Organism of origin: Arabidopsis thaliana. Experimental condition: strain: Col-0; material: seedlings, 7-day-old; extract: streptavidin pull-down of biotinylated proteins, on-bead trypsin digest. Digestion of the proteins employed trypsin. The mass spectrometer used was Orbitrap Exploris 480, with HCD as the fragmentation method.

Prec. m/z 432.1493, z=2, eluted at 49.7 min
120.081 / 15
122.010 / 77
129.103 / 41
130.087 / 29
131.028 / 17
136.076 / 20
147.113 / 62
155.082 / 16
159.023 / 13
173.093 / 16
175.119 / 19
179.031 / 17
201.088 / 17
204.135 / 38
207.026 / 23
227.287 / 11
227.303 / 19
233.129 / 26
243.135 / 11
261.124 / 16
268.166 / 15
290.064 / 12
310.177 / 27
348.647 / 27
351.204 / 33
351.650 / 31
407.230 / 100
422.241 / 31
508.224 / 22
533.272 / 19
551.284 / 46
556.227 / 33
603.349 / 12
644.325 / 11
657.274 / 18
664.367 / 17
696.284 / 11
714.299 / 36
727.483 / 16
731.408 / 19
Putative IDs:
- C(mmts)GTC(mmts)PYK (prob. 99%)
PTMs: methylthio (MMTS) blocking on C1 and methylthio (MMTS) blocking on C4
Elemental formula: C34H54N8O10S4
Monoisotopic mass: 862.2846 Da
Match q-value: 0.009
Order not shown by the fragments: none
Fragment assignments: a1 122.01; y1-H2O 129.10; y1-NH3 130.09; immonium Y 136.08; y1 147.11; a2 179.03; b2 207.03; PY-CO internal 233.13; PY internal 261.12; b3-H2O 290.06; y2 310.18; y6-H2O++ 348.65; y3 407.23; y4 556.23; y5 657.27; y6-H2O 696.28; y6 714.30